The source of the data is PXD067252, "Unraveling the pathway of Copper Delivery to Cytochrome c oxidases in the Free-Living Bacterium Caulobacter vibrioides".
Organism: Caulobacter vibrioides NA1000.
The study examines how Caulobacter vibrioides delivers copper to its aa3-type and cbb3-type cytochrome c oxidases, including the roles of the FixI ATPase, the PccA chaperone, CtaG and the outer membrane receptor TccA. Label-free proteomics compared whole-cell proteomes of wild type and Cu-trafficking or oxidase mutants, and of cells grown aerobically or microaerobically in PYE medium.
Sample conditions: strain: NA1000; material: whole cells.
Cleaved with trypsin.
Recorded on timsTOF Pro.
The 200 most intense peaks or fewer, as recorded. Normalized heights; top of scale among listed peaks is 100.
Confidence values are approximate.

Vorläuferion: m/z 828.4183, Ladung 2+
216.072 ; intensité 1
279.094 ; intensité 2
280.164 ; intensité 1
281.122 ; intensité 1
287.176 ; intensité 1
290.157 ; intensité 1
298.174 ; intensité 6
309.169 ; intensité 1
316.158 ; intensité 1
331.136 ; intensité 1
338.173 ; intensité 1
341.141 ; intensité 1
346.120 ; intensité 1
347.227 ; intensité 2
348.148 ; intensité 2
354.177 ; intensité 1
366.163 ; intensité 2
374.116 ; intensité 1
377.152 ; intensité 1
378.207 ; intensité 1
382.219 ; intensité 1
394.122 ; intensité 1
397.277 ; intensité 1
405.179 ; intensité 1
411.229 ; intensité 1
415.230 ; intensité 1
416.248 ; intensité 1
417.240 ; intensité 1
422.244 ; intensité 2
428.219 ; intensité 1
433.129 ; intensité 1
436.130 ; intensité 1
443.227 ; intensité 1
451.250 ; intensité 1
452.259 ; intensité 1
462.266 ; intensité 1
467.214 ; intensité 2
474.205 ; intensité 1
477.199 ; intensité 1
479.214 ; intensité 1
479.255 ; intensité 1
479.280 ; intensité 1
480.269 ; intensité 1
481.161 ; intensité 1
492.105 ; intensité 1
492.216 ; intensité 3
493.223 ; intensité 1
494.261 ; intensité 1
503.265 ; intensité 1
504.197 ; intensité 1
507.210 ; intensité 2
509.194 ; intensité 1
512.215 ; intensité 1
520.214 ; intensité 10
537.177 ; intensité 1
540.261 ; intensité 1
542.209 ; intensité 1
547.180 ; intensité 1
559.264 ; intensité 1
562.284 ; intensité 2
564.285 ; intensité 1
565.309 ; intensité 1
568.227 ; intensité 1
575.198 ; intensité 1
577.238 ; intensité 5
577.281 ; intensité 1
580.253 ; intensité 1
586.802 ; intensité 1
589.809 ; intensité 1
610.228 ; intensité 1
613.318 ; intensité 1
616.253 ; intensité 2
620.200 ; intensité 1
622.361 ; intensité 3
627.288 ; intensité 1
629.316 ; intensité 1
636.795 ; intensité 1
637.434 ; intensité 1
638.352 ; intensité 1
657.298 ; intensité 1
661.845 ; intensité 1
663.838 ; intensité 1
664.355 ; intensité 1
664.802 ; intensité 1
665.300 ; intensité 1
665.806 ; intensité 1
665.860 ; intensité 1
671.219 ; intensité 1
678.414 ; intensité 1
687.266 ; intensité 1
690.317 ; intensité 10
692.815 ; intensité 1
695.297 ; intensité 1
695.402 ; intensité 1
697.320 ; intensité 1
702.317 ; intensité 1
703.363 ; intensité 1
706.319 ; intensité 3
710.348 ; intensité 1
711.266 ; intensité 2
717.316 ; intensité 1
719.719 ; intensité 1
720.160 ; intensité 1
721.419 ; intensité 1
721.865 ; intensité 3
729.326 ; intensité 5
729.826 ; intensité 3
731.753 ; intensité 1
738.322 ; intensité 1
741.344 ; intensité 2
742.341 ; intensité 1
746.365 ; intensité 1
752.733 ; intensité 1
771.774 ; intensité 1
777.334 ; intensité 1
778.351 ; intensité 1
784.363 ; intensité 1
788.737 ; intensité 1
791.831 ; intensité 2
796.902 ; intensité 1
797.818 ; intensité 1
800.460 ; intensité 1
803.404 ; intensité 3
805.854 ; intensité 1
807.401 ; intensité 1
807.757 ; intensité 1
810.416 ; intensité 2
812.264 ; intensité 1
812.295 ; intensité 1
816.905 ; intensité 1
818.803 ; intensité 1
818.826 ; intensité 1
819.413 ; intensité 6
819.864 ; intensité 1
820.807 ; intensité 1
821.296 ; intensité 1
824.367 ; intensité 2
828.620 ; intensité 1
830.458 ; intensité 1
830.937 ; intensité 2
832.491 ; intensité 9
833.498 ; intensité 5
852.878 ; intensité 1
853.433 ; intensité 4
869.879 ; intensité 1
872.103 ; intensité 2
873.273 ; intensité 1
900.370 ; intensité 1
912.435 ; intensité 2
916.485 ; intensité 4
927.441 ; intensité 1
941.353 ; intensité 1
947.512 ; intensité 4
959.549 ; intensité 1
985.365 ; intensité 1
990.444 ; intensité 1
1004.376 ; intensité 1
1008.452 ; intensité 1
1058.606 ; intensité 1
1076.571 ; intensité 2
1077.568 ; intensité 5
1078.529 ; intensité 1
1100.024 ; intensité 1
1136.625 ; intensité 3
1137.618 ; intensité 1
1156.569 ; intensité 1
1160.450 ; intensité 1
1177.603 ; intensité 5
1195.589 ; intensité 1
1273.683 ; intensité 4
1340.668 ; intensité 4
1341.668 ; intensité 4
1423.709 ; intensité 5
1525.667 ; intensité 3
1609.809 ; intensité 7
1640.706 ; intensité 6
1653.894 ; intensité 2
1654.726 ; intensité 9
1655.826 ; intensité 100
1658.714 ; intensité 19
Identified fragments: 347.227: y3 +LSK, 577.281: y5 +DD, 853.433: y7 +IY, 1136.625: y10 +GLI, 1273.683: y11 +H, 520.214: b5, 577.238: b6 +G, 690.317: b7 +L, 803.404: b8 +I, 916.485: b9 +I, 559.264: y5-H2O, 746.365: b14-H2O++, 492.216: a5, 819.413: prec-H2O++, 1655.826: prec, 493.223: a5 iso1, 1137.618: y10 iso1
Sequence: DN(-17.03)GLHGLIIYDDLSK 0.70
Precursor neutral mass: 1654.822 Da